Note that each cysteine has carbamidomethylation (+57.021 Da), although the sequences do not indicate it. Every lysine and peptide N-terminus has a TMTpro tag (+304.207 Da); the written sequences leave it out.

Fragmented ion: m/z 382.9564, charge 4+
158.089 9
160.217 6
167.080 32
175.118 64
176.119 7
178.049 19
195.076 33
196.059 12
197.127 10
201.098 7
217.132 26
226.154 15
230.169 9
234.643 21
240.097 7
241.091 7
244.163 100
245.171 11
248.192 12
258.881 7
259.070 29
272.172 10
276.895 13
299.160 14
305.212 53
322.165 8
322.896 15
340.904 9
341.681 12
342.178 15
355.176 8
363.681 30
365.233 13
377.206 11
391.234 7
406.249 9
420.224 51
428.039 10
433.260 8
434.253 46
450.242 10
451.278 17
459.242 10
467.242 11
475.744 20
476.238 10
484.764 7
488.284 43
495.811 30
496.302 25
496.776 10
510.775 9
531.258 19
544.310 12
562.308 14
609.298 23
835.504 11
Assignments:
175.118: y1 +R
234.643: y3 2+ +HR
299.160: y4 2+ +E
363.681: y5 2+ +E
420.224: y6 2+ +I
434.253: b1 +E
562.308: b2 +Q
158.089: y1-NH3
355.176: y5-NH3 2+
475.744: y7-NH3 2+
544.310: b2-H2O
305.212: cleaved tag
176.119: y1 M+1
Rank 1: EQQIEEHRR
Estimated confidence: confident, 99%
Formula: C57[13C]7H106N20[15N]2O21; Monoisotopic mass: 1527.8078 Da; Explained intensity: 33%; Cleavages seen: 7 of 8; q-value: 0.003; Measured neutral mass: 1527.796 Da

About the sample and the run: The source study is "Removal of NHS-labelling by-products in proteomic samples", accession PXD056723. Species in the dataset: Homo sapiens and Bos taurus. Sample conditions: strain: Expi293; material: cell line tryptic peptides; treatment: Tris quench. enzyme=trypsin. Run on Orbitrap Ascend, fragmented with HCD.